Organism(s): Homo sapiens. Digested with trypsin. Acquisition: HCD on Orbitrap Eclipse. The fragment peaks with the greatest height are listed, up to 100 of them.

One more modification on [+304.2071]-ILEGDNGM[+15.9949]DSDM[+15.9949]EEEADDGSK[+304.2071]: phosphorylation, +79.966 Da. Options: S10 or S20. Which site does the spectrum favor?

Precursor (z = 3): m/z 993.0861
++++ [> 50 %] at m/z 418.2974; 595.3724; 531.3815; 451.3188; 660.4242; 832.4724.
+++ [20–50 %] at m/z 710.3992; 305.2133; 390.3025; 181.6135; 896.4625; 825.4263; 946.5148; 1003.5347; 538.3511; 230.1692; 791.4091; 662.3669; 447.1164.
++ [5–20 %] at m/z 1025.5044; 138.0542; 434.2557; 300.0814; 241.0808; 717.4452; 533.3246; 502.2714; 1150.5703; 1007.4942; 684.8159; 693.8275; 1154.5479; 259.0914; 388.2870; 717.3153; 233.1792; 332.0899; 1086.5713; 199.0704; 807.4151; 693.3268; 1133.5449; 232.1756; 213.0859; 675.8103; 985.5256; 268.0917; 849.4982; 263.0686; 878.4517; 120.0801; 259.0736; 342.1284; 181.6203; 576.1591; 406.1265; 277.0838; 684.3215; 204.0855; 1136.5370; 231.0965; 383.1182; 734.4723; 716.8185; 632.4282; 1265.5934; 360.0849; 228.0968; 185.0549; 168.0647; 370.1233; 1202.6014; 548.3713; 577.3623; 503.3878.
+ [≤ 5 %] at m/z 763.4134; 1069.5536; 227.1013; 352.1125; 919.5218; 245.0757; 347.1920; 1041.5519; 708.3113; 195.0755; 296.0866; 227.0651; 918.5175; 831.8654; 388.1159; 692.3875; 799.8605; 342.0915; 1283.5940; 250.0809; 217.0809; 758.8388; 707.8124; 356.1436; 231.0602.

The modification sits at S10, so the peptide is [+304.2071]-ILEGDNGM[+15.9949]DS[+79.9663]DM[+15.9949]EEEADDGSK[+304.2071]. y(3) at 595.3724, y(4) at 710.3992 and y(6) at 896.4625 can be matched with the modification on S10, but not with it on S20.

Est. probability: 99%
Marked peaks: 231.0602 = int DD, 231.0965 = int EE-CO, 241.0808 = int EE-H2O, 259.0736 = int M[+15.9949]E-H2O, 259.0914 = int EE, 263.0686 = int M[+15.9949]D, 277.0838 = int M[+15.9949]E, 305.2133 = intact tag, 347.1920 = y(4)-NH3^2+, 388.1159 = int M[+15.9949]EE-H2O, 390.3025 = a(1), 406.1265 = int M[+15.9949]EE, 418.2974 = b(1), 451.3188 = y(1), 503.3878 = a(2), 531.3815 = b(2), 538.3511 = y(2), 577.3623 = y(3)-H2O, 595.3724 = y(3), 632.4282 = a(3), 660.4242 = b(3), 692.3875 = y(4)-H2O, 710.3992 = y(4), 717.4452 = b(4), 807.4151 = y(5)-H2O, 825.4263 = y(5), 832.4724 = b(5), 878.4517 = y(6)-H2O, 896.4625 = y(6), 918.5175 = a(6), 919.5218 = a(6) iso1, 946.5148 = b(6), 985.5256 = b(7)-H2O, 1003.5347 = b(7), 1007.4942 = y(7)-H2O, 1025.5044 = y(7), 1086.5713 = b(8)-CH4SO, 1133.5449 = b(8)-NH3, 1136.5370 = y(8)-H2O, 1150.5703 = b(8), 1154.5479 = y(8), 1265.5934 = b(9), 1283.5940 = y(9)